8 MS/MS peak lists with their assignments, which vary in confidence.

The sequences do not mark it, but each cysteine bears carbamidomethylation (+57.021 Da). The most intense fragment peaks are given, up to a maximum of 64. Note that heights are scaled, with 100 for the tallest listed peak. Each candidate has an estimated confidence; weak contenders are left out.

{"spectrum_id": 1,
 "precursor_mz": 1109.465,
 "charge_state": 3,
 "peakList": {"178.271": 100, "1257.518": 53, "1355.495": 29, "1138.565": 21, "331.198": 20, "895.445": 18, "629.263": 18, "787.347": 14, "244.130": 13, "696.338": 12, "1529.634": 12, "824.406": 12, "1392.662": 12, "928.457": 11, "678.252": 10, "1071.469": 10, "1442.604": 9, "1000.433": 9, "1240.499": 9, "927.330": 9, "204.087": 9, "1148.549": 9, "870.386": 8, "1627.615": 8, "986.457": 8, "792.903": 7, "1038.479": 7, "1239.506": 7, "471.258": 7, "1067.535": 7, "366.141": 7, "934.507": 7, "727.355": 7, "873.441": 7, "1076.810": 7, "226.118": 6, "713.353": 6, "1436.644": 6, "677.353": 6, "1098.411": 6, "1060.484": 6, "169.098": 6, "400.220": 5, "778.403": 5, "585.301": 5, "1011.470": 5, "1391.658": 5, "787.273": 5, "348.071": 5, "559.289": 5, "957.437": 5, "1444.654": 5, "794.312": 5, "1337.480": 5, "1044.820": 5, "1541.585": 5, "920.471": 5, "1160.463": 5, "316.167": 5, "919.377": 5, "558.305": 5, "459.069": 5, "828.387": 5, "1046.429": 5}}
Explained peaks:
m/z 331.198: y3
m/z 1098.411: y10
m/z 1355.495: y12
m/z 678.252: y12++
m/z 1627.615: y15
m/z 919.377: y17++
m/z 244.130: b2
m/z 559.289: b5
m/z 1067.535: b10
m/z 1138.565: b11
m/z 986.457: b19++
m/z 400.220: y4-H3PO4
m/z 471.258: y5-H3PO4
m/z 585.301: y6-H3PO4
m/z 713.353: y7-H3PO4
m/z 794.312: y7-NH3
m/z 828.387: y8-H3PO4
m/z 1000.433: y10-H3PO4
m/z 1160.463: y11-H3PO4
m/z 1257.518: y12-H3PO4
m/z 1337.480: y12-H2O
m/z 629.263: y12-H3PO4++
m/z 1442.604: y14-H3PO4
m/z 1529.634: y15-H3PO4
m/z 870.386: y17-H3PO4++
m/z 226.118: b2-H2O
m/z 920.471: b9-H2O
m/z 1391.658: b14-H3PO4
m/z 696.338: b14-H3PO4++
m/z 873.441: b18-H3PO4++
m/z 1076.810: precursor-H3PO4+++
m/z 169.098: PA internal
m/z 316.167: PAF internal
m/z 558.305: PAFGGK internal
Assignment: KDPAFGGKHEAPSS(ph)PISGQPCGDDQNAS(ph)PSK
Chance of being right: 90%
Other contenders: KDPAFGGKHEAPS(ph)SPISGQPCGDDQNAS(ph)PSK (10%)

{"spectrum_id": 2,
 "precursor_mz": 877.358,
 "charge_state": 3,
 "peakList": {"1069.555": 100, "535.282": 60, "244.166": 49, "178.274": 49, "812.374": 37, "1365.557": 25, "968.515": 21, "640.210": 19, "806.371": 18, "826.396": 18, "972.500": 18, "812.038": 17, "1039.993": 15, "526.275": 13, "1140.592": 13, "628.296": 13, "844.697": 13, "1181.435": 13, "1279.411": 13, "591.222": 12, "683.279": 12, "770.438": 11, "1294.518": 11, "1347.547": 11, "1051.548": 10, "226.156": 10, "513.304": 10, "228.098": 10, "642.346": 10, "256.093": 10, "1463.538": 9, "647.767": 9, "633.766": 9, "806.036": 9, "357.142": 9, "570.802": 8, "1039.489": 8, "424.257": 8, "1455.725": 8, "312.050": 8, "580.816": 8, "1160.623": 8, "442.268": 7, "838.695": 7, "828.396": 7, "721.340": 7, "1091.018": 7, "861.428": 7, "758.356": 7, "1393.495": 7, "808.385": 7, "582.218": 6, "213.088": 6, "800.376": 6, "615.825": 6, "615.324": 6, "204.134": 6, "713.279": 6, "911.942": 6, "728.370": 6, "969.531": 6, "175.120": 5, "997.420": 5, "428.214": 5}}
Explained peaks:
m/z 244.166: y2
m/z 442.268: y4
m/z 513.304: y5
m/z 642.346: y6
m/z 770.438: y7
m/z 972.500: y9
m/z 1069.555: y10
m/z 535.282: y10++
m/z 1140.592: y11
m/z 570.802: y11++
m/z 1455.725: y14
m/z 728.370: y14++
m/z 861.428: y16++
m/z 911.942: y17++
m/z 226.156: y2-H2O
m/z 424.257: y4-H2O
m/z 1051.548: y10-H2O
m/z 526.275: y10-H2O++
m/z 1039.489: y20-H3PO4++
m/z 256.093: b3-H3PO4
m/z 357.142: b4-H3PO4
m/z 1279.411: b12-H3PO4
m/z 640.210: b12-H3PO4++
m/z 1463.538: b14-H3PO4
m/z 844.697: precursor-H3PO4+++
m/z 428.214: PSDK internal
m/z 628.296: PSDKEA internal
m/z 1039.993: y20-H3PO4++ iso1
Assignment: GS(ph)ETGS(ph)ETHESDLAPSDKEAPTPK
Chance of being right: 60%
Other contenders: GSET(ph)GS(ph)ETHESDLAPSDKEAPTPK (30%)

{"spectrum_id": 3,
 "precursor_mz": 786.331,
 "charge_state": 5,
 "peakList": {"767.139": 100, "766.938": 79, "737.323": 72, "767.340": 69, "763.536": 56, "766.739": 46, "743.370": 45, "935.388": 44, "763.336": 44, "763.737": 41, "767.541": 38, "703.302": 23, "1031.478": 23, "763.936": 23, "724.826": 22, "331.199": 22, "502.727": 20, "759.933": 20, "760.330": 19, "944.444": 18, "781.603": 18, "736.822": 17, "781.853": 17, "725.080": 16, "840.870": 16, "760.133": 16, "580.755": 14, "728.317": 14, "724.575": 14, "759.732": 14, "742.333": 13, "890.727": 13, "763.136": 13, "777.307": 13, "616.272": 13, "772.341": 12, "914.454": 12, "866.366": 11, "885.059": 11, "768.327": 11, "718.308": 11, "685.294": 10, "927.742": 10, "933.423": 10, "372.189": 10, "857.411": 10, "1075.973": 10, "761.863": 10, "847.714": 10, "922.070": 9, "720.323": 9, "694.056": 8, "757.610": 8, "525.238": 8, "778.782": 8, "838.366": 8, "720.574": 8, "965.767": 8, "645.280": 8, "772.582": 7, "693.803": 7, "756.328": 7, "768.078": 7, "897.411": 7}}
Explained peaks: nothing assigned
Assignment: no confident match

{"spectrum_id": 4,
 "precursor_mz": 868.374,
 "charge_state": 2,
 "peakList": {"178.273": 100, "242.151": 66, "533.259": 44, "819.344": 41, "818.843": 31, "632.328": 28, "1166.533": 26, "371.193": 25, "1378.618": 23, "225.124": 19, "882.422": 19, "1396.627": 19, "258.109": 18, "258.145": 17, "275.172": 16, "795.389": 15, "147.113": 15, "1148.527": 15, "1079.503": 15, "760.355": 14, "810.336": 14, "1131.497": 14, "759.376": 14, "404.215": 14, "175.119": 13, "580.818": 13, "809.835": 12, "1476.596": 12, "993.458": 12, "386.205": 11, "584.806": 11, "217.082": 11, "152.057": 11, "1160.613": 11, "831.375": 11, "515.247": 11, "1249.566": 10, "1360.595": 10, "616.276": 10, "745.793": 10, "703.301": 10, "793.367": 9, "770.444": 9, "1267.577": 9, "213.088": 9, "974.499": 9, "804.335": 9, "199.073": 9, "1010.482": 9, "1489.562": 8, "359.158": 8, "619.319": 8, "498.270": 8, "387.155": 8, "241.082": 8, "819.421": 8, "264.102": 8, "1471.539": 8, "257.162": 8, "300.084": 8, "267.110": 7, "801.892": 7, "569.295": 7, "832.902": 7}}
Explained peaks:
m/z 147.113: y1
m/z 275.172: y2
m/z 404.215: y3
m/z 533.259: y4
m/z 632.328: y5
m/z 795.389: y6
m/z 882.422: y7
m/z 1010.482: y8
m/z 242.151: b2
m/z 371.193: b3
m/z 257.162: y2-H2O
m/z 258.145: y2-NH3
m/z 386.205: y3-H2O
m/z 515.247: y4-H2O
m/z 993.458: y8-NH3
m/z 1079.503: y9-H3PO4
m/z 1166.533: y10-H3PO4
m/z 1267.577: y11-H3PO4
m/z 1396.627: y12-H3PO4
m/z 1476.596: y12-H2O
m/z 225.124: b2-NH3
m/z 258.109: QE internal
m/z 359.158: QET internal
m/z 387.155: EEQ internal
Assignment: LQETSS(ph)QSYVEEQK
Chance of being right: 80%
Other contenders: LQETS(ph)SQSYVEEQK (15%)

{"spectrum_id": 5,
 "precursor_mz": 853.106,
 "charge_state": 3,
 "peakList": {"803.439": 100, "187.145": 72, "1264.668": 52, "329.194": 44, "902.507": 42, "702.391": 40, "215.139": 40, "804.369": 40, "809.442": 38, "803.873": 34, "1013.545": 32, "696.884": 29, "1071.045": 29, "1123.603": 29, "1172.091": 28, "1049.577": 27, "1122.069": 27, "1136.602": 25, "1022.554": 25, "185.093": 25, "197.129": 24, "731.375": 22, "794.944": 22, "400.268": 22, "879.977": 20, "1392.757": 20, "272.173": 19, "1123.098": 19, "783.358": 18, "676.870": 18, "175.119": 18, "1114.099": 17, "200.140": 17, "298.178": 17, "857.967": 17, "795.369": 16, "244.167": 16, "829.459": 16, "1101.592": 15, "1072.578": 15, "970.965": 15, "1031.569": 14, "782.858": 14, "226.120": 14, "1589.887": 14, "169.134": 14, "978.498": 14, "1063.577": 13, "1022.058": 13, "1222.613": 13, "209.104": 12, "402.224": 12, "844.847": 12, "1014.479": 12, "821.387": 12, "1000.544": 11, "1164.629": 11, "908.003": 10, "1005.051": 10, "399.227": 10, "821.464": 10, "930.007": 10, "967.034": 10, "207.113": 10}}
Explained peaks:
m/z 400.268: y3
m/z 702.391: y6
m/z 803.439: y7
m/z 402.224: y7++
m/z 902.507: y8
m/z 1049.577: y9
m/z 1136.602: y10
m/z 1264.668: y12
m/z 1392.757: y13
m/z 696.884: y13++
m/z 794.944: y15++
m/z 978.498: y18++
m/z 1071.045: y20++
m/z 1172.091: y22++
m/z 1222.613: y23++
m/z 215.139: b2
m/z 1031.569: y9-H2O
m/z 829.459: y16-H3PO4++
m/z 879.977: y17-H3PO4++
m/z 1022.058: y20-H3PO4++
m/z 1072.578: y21-H3PO4++
m/z 1123.098: y22-H3PO4++
m/z 197.129: b2-H2O
m/z 298.178: b3-H2O
m/z 399.227: b4-H2O
m/z 187.145: a2
m/z 1022.554: y20-H3PO4++ iso1
m/z 1123.603: y22-H3PO4++ iso1
Assignment: LTTTGQVTS(ph)PVKGASFVTSTNPRK
Chance of being right: 98%

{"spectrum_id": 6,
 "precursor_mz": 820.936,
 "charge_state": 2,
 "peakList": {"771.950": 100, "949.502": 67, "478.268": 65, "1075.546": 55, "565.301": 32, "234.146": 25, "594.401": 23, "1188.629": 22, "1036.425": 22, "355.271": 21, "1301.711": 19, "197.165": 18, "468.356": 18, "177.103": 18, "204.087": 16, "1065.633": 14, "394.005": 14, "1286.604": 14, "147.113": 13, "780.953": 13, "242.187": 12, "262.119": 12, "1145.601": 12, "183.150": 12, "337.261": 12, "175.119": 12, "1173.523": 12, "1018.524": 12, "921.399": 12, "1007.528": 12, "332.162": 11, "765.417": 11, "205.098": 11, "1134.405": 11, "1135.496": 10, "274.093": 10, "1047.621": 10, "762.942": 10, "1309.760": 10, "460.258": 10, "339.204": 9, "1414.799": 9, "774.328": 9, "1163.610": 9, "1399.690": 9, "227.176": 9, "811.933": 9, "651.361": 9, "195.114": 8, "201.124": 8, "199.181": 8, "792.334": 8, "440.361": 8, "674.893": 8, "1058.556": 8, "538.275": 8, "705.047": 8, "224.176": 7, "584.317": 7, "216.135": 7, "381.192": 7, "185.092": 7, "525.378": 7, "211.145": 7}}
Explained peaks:
m/z 147.113: y1
m/z 234.146: y2
m/z 478.268: y4
m/z 565.301: y5
m/z 765.417: y7
m/z 949.502: y9
m/z 1173.523: y11
m/z 1286.604: y12
m/z 1399.690: y13
m/z 242.187: b2
m/z 355.271: b3
m/z 468.356: b4
m/z 525.378: b5
m/z 1163.610: b11
m/z 216.135: y2-H2O
m/z 460.258: y4-H2O
m/z 1018.524: y10-H3PO4
m/z 1075.546: y11-H3PO4
m/z 538.275: y11-H3PO4++
m/z 1188.629: y12-H3PO4
m/z 1301.711: y13-H3PO4
m/z 651.361: y13-H3PO4++
m/z 1414.799: y14-H3PO4
m/z 224.176: b2-H2O
m/z 337.261: b3-H2O
m/z 594.401: b6-H3PO4
m/z 1065.633: b11-H3PO4
m/z 1145.601: b11-H2O
m/z 1309.760: b13-H3PO4
m/z 440.361: a4
m/z 771.950: precursor-H3PO4++
m/z 811.933: precursor-H2O++
m/z 185.092: PS internal
m/z 199.181: LL-CO internal
m/z 201.124: SL internal
m/z 227.176: LL internal
m/z 332.162: SPF internal
Assignment: KLLLGS(ph)PSSLSPFSK
Chance of being right: 99%

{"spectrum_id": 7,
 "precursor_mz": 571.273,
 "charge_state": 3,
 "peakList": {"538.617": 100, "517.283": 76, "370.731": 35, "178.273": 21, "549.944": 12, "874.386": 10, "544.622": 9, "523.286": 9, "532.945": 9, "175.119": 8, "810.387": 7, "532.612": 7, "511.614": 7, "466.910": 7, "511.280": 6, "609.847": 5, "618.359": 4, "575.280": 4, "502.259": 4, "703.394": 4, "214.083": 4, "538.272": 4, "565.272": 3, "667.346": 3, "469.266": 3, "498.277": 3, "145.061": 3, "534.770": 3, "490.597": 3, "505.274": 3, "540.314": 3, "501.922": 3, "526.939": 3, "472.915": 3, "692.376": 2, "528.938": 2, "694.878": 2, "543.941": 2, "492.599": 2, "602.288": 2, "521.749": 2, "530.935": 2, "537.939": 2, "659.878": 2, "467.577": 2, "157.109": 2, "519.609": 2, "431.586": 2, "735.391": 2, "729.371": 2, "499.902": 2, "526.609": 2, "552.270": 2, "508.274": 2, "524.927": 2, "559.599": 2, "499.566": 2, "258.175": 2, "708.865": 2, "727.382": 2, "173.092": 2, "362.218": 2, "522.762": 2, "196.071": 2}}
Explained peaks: nothing assigned
Assignment: no peptide assigned

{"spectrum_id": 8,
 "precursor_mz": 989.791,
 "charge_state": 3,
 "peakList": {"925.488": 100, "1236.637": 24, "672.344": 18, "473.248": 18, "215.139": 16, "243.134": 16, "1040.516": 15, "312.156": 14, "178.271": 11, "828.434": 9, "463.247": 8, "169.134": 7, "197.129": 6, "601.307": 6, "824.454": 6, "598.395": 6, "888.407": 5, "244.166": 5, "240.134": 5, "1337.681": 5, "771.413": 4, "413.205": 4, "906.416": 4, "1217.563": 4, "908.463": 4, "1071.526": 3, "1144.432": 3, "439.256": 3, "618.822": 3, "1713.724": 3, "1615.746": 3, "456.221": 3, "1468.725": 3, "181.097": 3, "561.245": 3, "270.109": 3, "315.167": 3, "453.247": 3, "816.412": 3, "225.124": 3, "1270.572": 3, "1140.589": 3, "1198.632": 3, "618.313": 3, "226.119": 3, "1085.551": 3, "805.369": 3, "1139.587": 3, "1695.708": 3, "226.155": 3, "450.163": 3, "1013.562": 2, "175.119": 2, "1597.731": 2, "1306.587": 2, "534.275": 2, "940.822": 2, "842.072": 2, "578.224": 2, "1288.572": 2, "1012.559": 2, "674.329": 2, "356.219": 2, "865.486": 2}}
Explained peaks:
m/z 175.119: y1
m/z 473.248: y4
m/z 601.307: y5
m/z 672.344: y6
m/z 771.413: y7
m/z 828.434: y8
m/z 925.488: y9
m/z 463.247: y9++
m/z 1040.516: y10
m/z 1139.587: y11
m/z 1236.637: y12
m/z 618.822: y12++
m/z 1337.681: y13
m/z 1468.725: y14
m/z 1071.526: y20++
m/z 1306.587: y24++
m/z 243.134: b2
m/z 356.219: b3
m/z 456.221: y4-NH3
m/z 908.463: y9-NH3
m/z 225.124: b2-H2O
m/z 439.256: b4-H2O
m/z 1713.724: b15-H2O
m/z 215.139: a2
m/z 169.134: PV-CO internal
m/z 197.129: PV internal
m/z 226.119: QP internal
m/z 270.109: DPG internal
m/z 312.156: PVD internal
m/z 413.205: TPVD internal
m/z 453.247: PGVAQ internal
m/z 561.245: PPHND internal
m/z 674.329: PPHNDI internal
m/z 1140.589: y11 iso1
Assignment: ELLTSDS(ph)PPHNDIMTPVDPGVAQPNSR
Chance of being right: 75%
Other contenders: ELLTS(ph)DSPPHNDIMTPVDPGVAQPNSR (15%); ELLT(ph)SDSPPHNDIMTPVDPGVAQPNSR (5%)

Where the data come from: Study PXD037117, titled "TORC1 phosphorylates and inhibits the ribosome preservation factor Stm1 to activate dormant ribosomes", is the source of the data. The study's record names Saccharomyces cerevisiae and Homo sapiens. The study asks how TORC1 controls dormant ribosomes held by the preservation factor Stm1 under rapamycin or nitrogen starvation, and whether TORC1 phosphorylates Stm1 on re-feeding; the mammalian ortholog SERBP1 is also studied. Cells lysed in guanidine HCl, reduced, alkylated with chloroacetamide, trypsin digested, C18 desalted, Fe(III)-IMAC phosphopeptide enrichment; EASY-nLC 1200 C18 nanoLC, Orbitrap Fusion Lumos DDA with HCD and Orbitrap MS2. Instrument = Orbitrap Fusion Lumos.